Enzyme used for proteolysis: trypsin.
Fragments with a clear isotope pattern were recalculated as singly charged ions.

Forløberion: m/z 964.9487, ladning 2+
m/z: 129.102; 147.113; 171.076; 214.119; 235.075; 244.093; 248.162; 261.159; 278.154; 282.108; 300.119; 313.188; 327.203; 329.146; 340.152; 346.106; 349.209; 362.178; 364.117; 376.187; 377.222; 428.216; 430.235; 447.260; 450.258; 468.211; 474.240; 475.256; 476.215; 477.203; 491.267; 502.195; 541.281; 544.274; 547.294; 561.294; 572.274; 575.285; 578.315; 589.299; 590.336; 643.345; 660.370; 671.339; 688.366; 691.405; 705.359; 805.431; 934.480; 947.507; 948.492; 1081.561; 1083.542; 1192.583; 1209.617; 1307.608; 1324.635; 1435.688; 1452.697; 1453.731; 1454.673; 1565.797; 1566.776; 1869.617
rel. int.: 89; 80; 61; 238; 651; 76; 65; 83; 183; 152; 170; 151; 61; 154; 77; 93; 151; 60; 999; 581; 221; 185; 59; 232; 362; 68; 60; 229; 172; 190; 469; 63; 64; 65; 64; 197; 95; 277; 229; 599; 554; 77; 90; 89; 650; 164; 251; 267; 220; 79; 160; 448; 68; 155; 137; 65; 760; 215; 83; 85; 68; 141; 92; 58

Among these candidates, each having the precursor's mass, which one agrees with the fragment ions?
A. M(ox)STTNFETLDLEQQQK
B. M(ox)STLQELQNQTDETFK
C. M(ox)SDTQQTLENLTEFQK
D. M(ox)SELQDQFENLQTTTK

Choice D, M(ox)SELQDQFENLQTTTK.

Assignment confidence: almost certain, 99%
Peaks accounted for:
129.102 y1-18
147.113 y1
171.076 b2-64
235.075 b2
244.093 internal QD
248.162 y2
300.119 b3-64
346.106 b3-18
349.209 y3
364.117 b3
450.258 y4
477.203 b4
541.281 y9^2
561.294 y5-17
578.315 y5
691.405 y6
805.431 y7
934.480 y8
1081.561 y9
1192.583 y10-17
1209.617 y10
1307.608 y11-17
1324.635 y11
1435.688 y12-17
1452.697 y12
1565.797 y13